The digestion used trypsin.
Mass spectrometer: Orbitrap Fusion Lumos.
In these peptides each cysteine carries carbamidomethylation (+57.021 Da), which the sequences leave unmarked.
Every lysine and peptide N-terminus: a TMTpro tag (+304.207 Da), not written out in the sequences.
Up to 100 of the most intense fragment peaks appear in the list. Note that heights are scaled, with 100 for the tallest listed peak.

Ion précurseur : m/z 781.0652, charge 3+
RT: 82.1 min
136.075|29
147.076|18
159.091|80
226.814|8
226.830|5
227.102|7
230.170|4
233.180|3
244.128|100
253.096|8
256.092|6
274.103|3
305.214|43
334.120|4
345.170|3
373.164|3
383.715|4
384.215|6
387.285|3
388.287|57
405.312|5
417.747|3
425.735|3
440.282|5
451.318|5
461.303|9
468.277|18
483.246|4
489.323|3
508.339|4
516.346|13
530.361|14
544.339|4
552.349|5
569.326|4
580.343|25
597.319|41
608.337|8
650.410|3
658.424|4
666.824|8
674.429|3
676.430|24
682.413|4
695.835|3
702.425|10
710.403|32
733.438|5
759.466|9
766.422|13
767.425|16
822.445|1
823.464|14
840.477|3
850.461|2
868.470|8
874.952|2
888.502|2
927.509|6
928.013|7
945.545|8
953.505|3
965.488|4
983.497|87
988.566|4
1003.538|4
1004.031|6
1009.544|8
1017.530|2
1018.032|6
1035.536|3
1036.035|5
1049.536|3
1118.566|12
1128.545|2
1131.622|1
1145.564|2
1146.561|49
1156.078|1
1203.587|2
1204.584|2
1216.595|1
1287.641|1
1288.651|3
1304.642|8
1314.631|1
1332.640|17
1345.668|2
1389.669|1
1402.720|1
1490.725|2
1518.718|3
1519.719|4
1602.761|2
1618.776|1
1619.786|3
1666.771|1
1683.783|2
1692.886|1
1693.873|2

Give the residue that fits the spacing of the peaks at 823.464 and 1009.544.
Subtraction gives 186.080, which matches the residue mass of tryptophan (W) (186.079).

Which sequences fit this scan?
YEIGTDYWWM[Oxidation]KPQ (confidence 0.99)

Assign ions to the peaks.
147.076 (y1+), 244.128 (y2+), 676.430 (y3+), 823.464 (y4+), 1009.544 (y5+), 468.277 (b1+), 597.319 (b2+), 710.403 (b3+), 767.425 (b4+), 868.470 (b5+), 983.497 (b6+), 1146.561 (b7+), 1332.640 (b8+), 1518.718 (b9+), 1049.536 (b11++), 227.102 (y2-NH3+), 759.466 (y4-CH4SO+), 945.545 (y5-CH4SO+), 1131.622 (y6-CH4SO+), 850.461 (b5-H2O+), 965.488 (b6-H2O+), 1128.545 (b7-H2O+), 1314.631 (b8-H2O+), 440.282 (a1+), 569.326 (a2+), 682.413 (a3+), 840.477 (a5+), 1118.566 (a7+), 1304.642 (a8+), 1490.725 (a9+), 256.092 (int GTD-H2O), 274.103 (int GTD), 334.120 (int WM[Oxidation]), 345.170 (int WW-CO), 373.164 (int WW), 530.361 (int KP), 552.349 (int M[Oxidation]K-CO), 580.343 (int M[Oxidation]K), 766.422 (int WM[Oxidation]K), 136.075 (immonium Y), 159.091 (immonium W), 305.214 (cleaved tag), 1519.719 (b9+ iso1)

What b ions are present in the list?
b1, b2, b3, b4, b5, b6, b7, b8, b9 and b11.

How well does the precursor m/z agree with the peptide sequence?
Compared with the calculated m/z (781.0655), the error amounts to -0.3 ppm.